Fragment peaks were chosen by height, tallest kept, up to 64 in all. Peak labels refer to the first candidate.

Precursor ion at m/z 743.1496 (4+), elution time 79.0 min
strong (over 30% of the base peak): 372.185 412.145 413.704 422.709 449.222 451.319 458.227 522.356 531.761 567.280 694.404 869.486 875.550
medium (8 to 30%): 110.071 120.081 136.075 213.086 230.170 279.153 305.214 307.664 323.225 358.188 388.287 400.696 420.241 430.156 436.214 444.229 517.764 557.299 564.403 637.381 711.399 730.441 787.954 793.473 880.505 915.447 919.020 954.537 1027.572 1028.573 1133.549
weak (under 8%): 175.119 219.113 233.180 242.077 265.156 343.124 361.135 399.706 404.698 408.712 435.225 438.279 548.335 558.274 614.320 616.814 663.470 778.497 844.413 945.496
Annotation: 413.704 (b5-H2O++), 458.227 (b6++), 449.222 (b6-H2O++), 531.761 (b7++), 422.709 (b5++), 451.319 (y1+), 567.280 (b8++), 694.404 (y4+), 372.185 (b4++), 869.486 (y10++), 522.356 (y2+), 120.081 (immonium F), 307.664 (b3++), 880.505 (y6+), 557.299 (b2+), 305.214 (whole tag), 793.473 (y5+), 919.020 (y11++), 136.075 (immonium Y), 711.399 (int YDK[+304.2071]), 730.441 (y8++), 420.241 (b1+), 1028.573 (y7+ isotope), 279.153 (b2++), 954.537 (y12++), 110.071 (immonium H), 637.381 (y3+), 787.954 (y9++), 1027.572 (y7+), 915.447 (b6+), 1133.549 (b8+), 844.413 (b5+), 616.814 (b9++), 548.335 (int DK[+304.2071]), 614.320 (b3+), 558.274 (b8-H2O++), 219.113 (int AF)
Proposed peptides:
1. [+304.2071]-DHGETAFAVYDK[+304.2071]FSVGDAK[+304.2071] (99%)
Modifications: a TMTpro tag on the N-terminus, a TMTpro tag on K12 and a TMTpro tag on K19
Formula: C116[13C]21H208N26[15N]6O40
Monoisotopic mass: 2968.5752 Da
Mass error: -2.0 ppm
Matched intensity: 73%
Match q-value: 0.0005
From protein: Tenascin (TNC, P24821)
Protein positions: 2078-2096
Taxon: Homo sapiens
Precursor neutral mass: 2968.569 Da

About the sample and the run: Taxon: Homo sapiens. Proteins were subjected to digestion with trypsin. Instrument = Orbitrap Exploris 480; fragmentation = HCD.